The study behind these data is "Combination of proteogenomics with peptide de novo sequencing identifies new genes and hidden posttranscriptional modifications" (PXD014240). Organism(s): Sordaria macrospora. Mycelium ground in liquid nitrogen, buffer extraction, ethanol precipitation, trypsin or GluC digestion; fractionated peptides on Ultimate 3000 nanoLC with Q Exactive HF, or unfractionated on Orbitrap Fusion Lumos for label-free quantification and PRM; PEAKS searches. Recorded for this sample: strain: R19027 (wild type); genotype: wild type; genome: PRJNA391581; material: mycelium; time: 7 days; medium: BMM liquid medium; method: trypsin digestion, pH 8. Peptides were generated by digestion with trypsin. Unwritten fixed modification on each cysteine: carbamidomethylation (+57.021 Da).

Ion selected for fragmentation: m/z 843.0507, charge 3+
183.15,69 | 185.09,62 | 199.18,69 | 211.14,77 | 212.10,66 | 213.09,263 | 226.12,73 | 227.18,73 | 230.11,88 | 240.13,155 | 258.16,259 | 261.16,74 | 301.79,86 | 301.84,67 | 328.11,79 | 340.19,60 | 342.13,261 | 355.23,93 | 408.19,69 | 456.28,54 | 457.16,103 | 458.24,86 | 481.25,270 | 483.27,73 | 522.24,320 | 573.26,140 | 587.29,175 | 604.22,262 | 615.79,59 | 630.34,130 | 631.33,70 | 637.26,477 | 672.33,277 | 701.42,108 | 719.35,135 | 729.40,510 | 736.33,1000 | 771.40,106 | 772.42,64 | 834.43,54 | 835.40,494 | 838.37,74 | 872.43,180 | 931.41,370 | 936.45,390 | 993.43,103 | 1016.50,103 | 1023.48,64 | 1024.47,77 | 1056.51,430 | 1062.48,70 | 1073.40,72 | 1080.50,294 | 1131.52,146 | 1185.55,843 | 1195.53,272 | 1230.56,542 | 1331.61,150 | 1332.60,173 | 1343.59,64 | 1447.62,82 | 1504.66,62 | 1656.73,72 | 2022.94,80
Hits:
  TRPGAFVDPDEFDGSTVVDNM[+15.9949]NK (prob. 99%)
Modifications: oxidation on M21 | Molecular formula: C107H163N29O40S | Protein match: NEDD8-activating enzyme E1 catalytic subunit (SMACR_05822, A0A8S8ZHT9) | Position in protein: 23-45 | Taxon: Sordaria macrospora | Observed mass: 2526.130 Da
Peak identities:
261.16  y2
408.19  y3
522.24  y4
637.26  y5
736.33  y6
835.40  y7
936.45  y8
1023.48  y9
1080.50  y10
1195.53  y11
258.16  b2
483.27  b5
630.34  b6
729.40  b7
1056.51  b10
1185.55  b11
1504.66  b14
458.24  y4-CH4SO
573.26  y5-CH4SO
672.33  y6-CH4SO
771.40  y7-CH4SO
1016.50  y10-CH4SO
1062.48  y10-H2O
1131.52  y11-CH4SO
838.37  b16-NH3²⁺
185.09  int DP-CO
213.09  int DP
226.12  int PGA
328.11  int DPD
342.13  int PDE
457.16  int DPDE
587.29  int PGAFVD
604.22  int PDEFD